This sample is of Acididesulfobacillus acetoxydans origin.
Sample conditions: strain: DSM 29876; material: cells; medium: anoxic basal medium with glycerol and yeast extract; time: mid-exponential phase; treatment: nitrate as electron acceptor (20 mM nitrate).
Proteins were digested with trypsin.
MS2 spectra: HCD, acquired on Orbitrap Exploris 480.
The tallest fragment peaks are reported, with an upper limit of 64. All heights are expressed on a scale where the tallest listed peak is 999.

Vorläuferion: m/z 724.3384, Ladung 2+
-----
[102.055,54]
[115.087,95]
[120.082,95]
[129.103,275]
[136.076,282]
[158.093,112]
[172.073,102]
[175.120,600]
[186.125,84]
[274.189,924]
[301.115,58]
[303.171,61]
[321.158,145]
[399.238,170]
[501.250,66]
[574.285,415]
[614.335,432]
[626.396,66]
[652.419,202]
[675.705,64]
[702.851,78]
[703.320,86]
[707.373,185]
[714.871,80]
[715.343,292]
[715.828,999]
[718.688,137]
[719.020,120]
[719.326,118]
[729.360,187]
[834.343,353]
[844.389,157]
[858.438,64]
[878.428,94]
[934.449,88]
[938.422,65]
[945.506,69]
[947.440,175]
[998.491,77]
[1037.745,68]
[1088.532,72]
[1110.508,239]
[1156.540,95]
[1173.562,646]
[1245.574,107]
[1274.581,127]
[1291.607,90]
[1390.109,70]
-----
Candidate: NGEFRDDLYYR, 0.99
Calculated mass: 1446.6528 Da; Matched intensity: 53%; Bonds covered: 8 of 10; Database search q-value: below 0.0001; From protein: RNA polymerase sigma factor 54 interaction domain protein (DEACI_0791, A0A8S0X6T4); Residues: 304-314
Explained peaks: y1 (175.120) | y3 (501.250) | y4 (614.335) | y5 (729.360) | y6 (844.389) | y8^2 (574.285) | b2 (172.073) | b3 (301.115) | b6 (719.326) | b7 (834.343) | b8 (947.440) | b9 (1110.508) | y1-NH3 (158.093) | y2-NH3 (321.158) | precursor-H2O^2 (715.343) | precursor-NH3^2 (715.828) | immonium E (102.055) | immonium F (120.082) | immonium Y (136.076)